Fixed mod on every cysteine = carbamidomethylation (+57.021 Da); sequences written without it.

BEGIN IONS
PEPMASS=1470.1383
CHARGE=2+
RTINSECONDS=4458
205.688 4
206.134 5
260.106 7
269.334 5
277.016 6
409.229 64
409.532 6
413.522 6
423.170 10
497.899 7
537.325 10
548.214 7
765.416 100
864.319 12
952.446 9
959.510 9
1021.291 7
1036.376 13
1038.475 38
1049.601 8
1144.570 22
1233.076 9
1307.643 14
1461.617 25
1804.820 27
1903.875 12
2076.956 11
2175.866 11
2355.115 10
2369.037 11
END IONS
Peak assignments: 409.229 [y3 +PHR], 537.325 [y4 +K], 765.416 [y6 +PM], 959.510 [y8 +GH], 1144.570 [y10 +GQ], 1307.643 [y11 +Y], 1804.820 [y15], 1903.875 [y16 +V], 952.446 [y16++], 1038.475 [y18++ +GD], 260.106 [b2 +VC], 423.170 [b3 +Y], 864.319 [b6 +YYD], 1036.376 [b8 +GD], 1461.617 [precursor-NH3++]
Matches: {"VCYYYDGDVGNYYYGQGHPMKPHR": "good, 90%"}
Calculated mass: 2938.2592 Da | Error: +1.0 ppm | Share of listed intensity explained: 76% | Neutral mass: 2938.262 Da | Order not shown by the fragments: V1-C2, Y4-D6, G7-D8, G10-Y13, G15-Q16, G17-H18, P19-M20, P22-R24

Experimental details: This sample is of Homo sapiens origin. The sample: strain: LoVo. The protease used was trypsin. Peptide fragmentation: HCD.